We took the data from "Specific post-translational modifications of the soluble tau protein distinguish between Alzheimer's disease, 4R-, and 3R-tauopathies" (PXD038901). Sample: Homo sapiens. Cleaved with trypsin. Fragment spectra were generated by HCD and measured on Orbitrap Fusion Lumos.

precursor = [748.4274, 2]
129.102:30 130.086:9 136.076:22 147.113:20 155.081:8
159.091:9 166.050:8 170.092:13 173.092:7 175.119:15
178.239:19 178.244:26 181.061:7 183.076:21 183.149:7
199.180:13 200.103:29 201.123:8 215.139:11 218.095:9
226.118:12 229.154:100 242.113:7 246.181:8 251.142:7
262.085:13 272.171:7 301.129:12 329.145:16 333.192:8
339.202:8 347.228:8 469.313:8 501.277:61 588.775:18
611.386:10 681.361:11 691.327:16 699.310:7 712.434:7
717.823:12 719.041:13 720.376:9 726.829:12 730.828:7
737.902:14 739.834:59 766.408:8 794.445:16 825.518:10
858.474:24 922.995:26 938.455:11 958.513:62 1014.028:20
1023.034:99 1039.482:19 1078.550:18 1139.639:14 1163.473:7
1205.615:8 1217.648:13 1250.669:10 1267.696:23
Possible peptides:
* NKIIAATIENAQPI (0.90)
Theoretical neutral mass: 1494.8406 Da; Precursor error: -0.2 ppm; Bonds covered: 6 of 13; Organism: Homo sapiens; Precursor neutral mass: 1494.840 Da
Fragment matches: y2+ 229.154, b4+ 469.313, b6+ 611.386, b7+ 712.434, b8+ 825.518, b11+ 1139.639, b12+ 1267.696, y7-H2O+ 766.408, b2-NH3+ 226.118, b3-NH3+ 339.202, b12-NH3+ 1250.669